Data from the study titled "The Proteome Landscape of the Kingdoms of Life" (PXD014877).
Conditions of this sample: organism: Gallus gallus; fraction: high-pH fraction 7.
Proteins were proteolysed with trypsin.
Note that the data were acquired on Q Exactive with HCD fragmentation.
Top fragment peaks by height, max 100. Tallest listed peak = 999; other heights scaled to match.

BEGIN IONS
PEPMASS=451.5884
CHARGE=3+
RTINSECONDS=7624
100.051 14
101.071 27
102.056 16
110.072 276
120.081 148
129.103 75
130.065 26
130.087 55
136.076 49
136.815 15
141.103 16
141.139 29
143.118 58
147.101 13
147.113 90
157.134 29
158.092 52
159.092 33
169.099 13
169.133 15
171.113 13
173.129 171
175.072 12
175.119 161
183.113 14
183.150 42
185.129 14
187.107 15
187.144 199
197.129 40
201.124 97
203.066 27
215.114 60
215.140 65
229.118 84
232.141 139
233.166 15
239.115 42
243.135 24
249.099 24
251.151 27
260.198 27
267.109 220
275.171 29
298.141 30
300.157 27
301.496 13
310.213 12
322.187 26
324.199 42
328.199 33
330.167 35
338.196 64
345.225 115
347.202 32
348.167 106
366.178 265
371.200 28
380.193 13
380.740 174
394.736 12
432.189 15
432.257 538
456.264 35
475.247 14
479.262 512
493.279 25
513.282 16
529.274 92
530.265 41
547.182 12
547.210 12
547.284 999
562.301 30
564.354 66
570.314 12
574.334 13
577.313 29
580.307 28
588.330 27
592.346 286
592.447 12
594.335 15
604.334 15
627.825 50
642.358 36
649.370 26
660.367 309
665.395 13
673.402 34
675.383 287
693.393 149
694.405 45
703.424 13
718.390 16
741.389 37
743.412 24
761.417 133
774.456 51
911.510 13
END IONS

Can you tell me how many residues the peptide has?
12 residues.

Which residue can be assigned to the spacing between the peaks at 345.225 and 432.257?
With a residue mass of 87.032, serine (S) matches the gap of 87.032.

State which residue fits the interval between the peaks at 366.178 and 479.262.
The separation is 113.084, consistent with leucine or isoleucine (L/I) at residue mass 113.084.

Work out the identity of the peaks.
E immonium 102.06
H immonium 110.07
int(LG-CO) 143.12
y1-NH3 158.09
int(LG) 171.11
int(SL-CO) 173.13
int(DS-CO) 175.07
y1 175.12
int(SL-H2O) 183.11
int(LT-CO) 187.14
int(LT-H2O) 197.13
int(SL) 201.12
int(DS) 203.07
y2-NH3 215.11
int(LT) 215.14
int(EV) 229.12
y2 232.14
a2 239.12
b2-H2O 249.10
b2 267.11
y3-NH3 328.20
int(TLD) 330.17
b6-H2O++ 338.20
y3 345.23
b6++ 347.20
b3-H2O 348.17
b3 366.18
b7-H2O++ 394.74
y4 432.26
b4 479.26
y5-H2O 529.27
y5 547.28
a5 564.35
b5-H2O 574.33
b5 592.35
y6-H2O 642.36
y6 660.37
a6 665.40
b6-H2O 675.38
b6 693.39
y7-H2O 743.41
y7 761.42

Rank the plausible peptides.
HEVLLTLDSLGR (99%)

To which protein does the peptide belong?
Armadillo repeat containing 6 (ARMC6, A0A8V1AHQ0, Gallus gallus), residues 102 to 113.